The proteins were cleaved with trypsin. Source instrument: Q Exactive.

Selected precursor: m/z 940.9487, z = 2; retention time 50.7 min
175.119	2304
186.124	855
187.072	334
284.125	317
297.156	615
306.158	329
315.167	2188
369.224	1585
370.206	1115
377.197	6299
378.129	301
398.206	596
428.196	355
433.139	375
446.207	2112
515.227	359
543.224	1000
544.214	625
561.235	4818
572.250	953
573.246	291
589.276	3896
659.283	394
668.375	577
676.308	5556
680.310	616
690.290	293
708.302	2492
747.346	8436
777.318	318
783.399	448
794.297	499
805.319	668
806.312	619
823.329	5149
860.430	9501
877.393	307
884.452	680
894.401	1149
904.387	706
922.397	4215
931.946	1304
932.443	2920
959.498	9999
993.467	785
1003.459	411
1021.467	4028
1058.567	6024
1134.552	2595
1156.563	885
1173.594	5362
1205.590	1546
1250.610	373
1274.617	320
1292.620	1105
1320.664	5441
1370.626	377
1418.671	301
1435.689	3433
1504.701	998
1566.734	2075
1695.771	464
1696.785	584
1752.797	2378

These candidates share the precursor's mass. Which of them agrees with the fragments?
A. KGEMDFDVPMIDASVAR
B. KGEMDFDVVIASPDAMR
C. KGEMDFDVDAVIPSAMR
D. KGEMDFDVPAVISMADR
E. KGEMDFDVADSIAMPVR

Answer: B (KGEMDFDVVIASPDAMR). Matching b and y ions: 16 for A, 27 for B, 19 for C, 16 for D and 18 for E.

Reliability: high, 99%
Annotated peaks: y1+ 175.12, y2+ 306.16, y3+ 377.20, y5+ 589.28, y6+ 676.31, y7+ 747.35, y8+ 860.43, y9+ 959.50, y10+ 1058.57, y11+ 1173.59, y12+ 1320.66, y13+ 1435.69, y14+ 1566.73, y15+ 1695.77, y16+ 1752.80, b2+ 186.12, b3+ 315.17, b4+ 446.21, b5+ 561.24, b6+ 708.30, b7+ 823.33, b8+ 922.40, b9+ 1021.47, b10+ 1134.55, b11+ 1205.59, b12+ 1292.62, b14+ 1504.70, y5-NH3+ 572.25, y6-NH3+ 659.28, y11-NH3+ 1156.56, y13-NH3+ 1418.67, b3-H2O+ 297.16, b4-H2O+ 428.20, b5-H2O+ 543.22, b6-H2O+ 690.29, b7-H2O+ 805.32, b8-H2O+ 904.39, b9-H2O+ 1003.46, b12-H2O+ 1274.62, a6+ 680.31, a8+ 894.40, a9+ 993.47, parent-H2O++ 931.95, parent-NH3++ 932.44, internal-GE 187.07, internal-PDA 284.13, internal-DFD 378.13, internal-GEMD 433.14, y5-NH3+ 13C 573.25, b7-H2O+ 13C 806.31, y15+ 13C 1696.79